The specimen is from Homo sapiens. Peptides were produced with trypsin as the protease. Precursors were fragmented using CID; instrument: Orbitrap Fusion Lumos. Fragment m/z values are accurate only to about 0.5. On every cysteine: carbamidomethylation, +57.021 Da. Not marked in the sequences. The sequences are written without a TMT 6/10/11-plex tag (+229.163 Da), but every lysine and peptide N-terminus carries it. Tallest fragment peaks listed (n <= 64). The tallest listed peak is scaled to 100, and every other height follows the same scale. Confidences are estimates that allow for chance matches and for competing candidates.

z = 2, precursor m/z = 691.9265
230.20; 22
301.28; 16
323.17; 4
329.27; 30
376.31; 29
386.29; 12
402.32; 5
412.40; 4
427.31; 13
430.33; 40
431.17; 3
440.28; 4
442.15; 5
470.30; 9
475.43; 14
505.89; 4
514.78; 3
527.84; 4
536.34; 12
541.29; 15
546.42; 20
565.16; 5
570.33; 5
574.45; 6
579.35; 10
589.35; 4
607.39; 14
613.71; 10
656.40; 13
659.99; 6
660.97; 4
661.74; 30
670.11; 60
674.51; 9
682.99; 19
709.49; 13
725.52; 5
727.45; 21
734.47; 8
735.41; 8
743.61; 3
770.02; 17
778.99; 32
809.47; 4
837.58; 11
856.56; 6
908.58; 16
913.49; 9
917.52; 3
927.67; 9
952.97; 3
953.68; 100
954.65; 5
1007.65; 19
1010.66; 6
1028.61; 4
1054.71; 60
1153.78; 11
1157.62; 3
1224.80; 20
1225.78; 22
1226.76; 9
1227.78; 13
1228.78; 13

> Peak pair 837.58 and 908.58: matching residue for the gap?
The distance between the peaks is 71.00, which fits the residue mass of alanine (A), 71.04.

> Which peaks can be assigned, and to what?
y1: 376.31
y2: 475.43
y3: 546.42
y4: 709.49
y5: 856.56
y6: 953.68
y7: 1054.71
y7²⁺: 527.84
b1: 329.27
b2: 430.33
b4: 674.51
b5: 837.58
b6: 908.58
b7: 1007.65
b2-H2O: 412.40
b4-H2O: 656.40
a1: 301.28
a2: 402.32
a5: 809.47
precursor-H2O²⁺: 682.99
b2 iso1: 431.17
y6 iso1: 954.65

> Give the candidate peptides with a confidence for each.
VTPFYAVK, near certain

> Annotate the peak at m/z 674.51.
The ion b4 gives the peak at m/z 674.51; it corresponds to the first 4 residues (VTPF), charge 1+.

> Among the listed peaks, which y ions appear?
y1, y2, y3, y4, y5, y6 and y7.